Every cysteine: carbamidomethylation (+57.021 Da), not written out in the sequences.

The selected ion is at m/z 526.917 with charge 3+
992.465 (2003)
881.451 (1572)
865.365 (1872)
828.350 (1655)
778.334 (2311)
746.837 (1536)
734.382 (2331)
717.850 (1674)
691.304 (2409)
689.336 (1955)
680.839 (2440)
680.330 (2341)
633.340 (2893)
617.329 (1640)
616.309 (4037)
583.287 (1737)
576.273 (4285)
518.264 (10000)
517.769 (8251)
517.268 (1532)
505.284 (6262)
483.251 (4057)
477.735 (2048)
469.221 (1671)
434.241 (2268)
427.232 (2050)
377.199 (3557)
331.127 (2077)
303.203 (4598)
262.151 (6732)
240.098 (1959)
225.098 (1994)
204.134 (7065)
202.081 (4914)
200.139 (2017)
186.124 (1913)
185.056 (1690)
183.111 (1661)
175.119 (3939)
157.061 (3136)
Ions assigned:
m/z 185.056: b2-NH3
m/z 186.124: y2-H2O
m/z 202.081: b2
m/z 204.134: y2
m/z 303.203: y3
m/z 331.127: b3
m/z 434.241: y4
m/z 505.284: y5
m/z 616.309: y6-NH3
m/z 633.340: y6
m/z 680.330: y12-H2O++
m/z 689.336: y12++
m/z 734.382: y7
m/z 828.350: b7-NH3
m/z 992.465: y9
Putative IDs:
* SNEQKEETQAMVGK (99%)
Modifications: none | Explained intensity: 39% | Cleavages seen: 9 of 13 | Stretches of unproven order: S1-N2, Q4-K5, G13-K14
Likely co-fragmented peptide: SGISHTMSSDAQDSR, 3+, precursor 526.90. Ions: y1 175.119, y2 262.151, y5 576.273, b6 583.287, y6 691.304, y7 778.334, y8 865.365

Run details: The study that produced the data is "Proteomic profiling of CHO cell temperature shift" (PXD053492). Organism of origin: Cricetulus griseus. The protease here was trypsin. Instrument used: Orbitrap Eclipse. Fragmentation used: HCD.